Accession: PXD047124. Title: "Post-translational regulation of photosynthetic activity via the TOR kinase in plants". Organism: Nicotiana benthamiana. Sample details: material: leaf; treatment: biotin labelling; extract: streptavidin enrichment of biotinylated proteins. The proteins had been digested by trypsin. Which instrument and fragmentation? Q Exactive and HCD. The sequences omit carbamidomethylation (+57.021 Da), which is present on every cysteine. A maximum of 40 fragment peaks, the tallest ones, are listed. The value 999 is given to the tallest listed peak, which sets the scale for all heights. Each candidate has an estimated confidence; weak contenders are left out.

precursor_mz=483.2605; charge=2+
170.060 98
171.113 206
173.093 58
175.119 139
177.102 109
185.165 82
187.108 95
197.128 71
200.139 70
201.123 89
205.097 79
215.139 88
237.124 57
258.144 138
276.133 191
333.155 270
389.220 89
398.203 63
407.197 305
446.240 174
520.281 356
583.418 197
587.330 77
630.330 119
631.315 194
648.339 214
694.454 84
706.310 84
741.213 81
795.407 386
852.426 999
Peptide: LGFQIMEK
Match confidence: 0.99
Formula: C44H72N10O12S; Calculated monoisotopic mass: 964.5052 Da; Precursor error: +1.3 ppm; Explained intensity: 74%; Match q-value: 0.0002; Precursor neutral mass: 964.506 Da
Fragment assignments: 171.113 (b2), 177.102 (internal GF-CO), 205.097 (internal GF), 258.144 (y2-H2O), 276.133 (internal FQ), 333.155 (internal GFQ), 389.220 (internal FQI), 398.203 (y6(2+)), 407.197 (y3), 446.240 (b4), 520.281 (y4), 630.330 (y5-H2O), 631.315 (y5-NH3), 648.339 (y5), 795.407 (y6), 852.426 (y7)